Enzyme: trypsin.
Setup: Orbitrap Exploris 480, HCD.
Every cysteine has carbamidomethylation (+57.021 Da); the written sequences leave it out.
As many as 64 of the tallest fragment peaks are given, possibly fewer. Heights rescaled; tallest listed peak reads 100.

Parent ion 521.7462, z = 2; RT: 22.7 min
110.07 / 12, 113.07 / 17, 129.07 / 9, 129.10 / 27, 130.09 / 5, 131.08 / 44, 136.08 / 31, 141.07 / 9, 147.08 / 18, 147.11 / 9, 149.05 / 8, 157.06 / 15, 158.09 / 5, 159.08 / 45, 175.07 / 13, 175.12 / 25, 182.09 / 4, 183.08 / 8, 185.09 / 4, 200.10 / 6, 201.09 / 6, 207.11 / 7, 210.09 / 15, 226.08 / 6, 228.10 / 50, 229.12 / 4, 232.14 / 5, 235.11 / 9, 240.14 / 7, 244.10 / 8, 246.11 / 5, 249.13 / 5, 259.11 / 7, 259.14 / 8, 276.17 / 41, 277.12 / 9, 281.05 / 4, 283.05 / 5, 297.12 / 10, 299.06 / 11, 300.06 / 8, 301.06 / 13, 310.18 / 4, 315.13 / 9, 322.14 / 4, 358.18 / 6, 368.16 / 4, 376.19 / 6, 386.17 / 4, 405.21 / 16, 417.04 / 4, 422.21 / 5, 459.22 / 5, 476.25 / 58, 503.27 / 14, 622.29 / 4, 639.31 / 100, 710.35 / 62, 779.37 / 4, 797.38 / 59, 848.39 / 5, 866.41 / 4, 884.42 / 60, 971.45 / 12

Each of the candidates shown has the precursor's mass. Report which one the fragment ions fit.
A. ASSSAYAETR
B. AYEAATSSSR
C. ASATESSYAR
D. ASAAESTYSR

It is A, ASSSAYAETR. How many b and y ions does each candidate match? 11 for A, 3 for B, 4 for C and 4 for D.

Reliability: 0.99
Peak identities:
* 639.31 = y5+
* 710.35 = y6+
* 884.42 = y8+
* 797.38 = y7+
* 476.25 = y4+
* 228.10 = b3-H2O+
* 159.08 = b2+
* 131.08 = a2+
* 276.17 = y2+
* 136.08 = imm. Y
* 175.12 = y1+
* 147.08 = SS-CO internal
* 405.21 = y3+
* 157.06 = SS-H2O internal
* 175.07 = SS internal
* 971.45 = y9+
* 141.07 = b2-H2O+
* 315.13 = b4-H2O+
* 235.11 = AY internal
* 259.14 = y2-NH3+
* 183.08 = AE-H2O internal
* 207.11 = AY-CO internal
* 201.09 = AE internal
* 158.09 = y1-NH3+
* 459.22 = y4-NH3+
* 246.11 = b3+
* 866.41 = y8-H2O+
* 779.37 = y7-H2O+
* 622.29 = y5-NH3+
* 386.17 = b5-H2O+
* 322.14 = SAY internal